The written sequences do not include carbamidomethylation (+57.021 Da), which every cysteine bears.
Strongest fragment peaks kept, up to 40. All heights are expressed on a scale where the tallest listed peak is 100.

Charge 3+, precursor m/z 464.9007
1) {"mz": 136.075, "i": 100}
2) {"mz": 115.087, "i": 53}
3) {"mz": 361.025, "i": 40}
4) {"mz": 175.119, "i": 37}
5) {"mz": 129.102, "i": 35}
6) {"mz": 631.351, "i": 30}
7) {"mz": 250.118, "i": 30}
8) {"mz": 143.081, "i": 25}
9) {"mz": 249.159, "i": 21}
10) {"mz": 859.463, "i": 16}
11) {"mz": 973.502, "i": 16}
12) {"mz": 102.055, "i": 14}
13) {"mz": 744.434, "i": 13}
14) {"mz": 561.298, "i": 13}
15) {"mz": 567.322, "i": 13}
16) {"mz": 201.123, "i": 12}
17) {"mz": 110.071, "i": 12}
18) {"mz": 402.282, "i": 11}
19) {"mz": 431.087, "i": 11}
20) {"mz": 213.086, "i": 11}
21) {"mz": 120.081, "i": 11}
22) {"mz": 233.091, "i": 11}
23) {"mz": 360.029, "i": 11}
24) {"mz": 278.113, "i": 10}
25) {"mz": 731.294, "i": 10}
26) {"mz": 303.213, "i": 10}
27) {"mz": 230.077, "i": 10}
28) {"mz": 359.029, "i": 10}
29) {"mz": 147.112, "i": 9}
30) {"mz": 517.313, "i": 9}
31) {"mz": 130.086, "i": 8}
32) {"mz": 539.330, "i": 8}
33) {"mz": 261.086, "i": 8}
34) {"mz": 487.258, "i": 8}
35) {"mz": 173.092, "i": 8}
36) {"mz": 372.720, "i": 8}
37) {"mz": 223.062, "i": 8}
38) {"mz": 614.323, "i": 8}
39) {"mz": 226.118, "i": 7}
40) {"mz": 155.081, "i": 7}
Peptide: AANYNDINDVKR - 99%
Modified residues: none
Molecular formula: C58H93N19O21
Calculated monoisotopic mass: 1391.6793 Da
Matched intensity: 57%
Backbone bonds with an ion: 9 of 11
Protein match: Inorganic pyrophosphatase (PPA1, Q15181)
Protein's organism: Homo sapiens
Ion assignments: y1 at 175.119 | y2 at 303.213 | y3 at 402.282 | y4 at 517.313 | y5 at 631.351 | y6 at 744.434 | y6^2+ at 372.720 | y7 at 859.463 | y8 at 973.502 | y8^2+ at 487.258 | b2 at 143.081 | y5-NH3 at 614.323 | a2 at 115.087 | internal ND at 230.077 | internal NY-CO at 250.118 | internal NY at 278.113 | immonium Y at 136.075

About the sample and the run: Origin (species): Homo sapiens. The sample: run type: fraction series; material: post-mortem brain tissue; clinical group: dementia; fraction: ERLIC fraction 17. Dissociation method: HCD.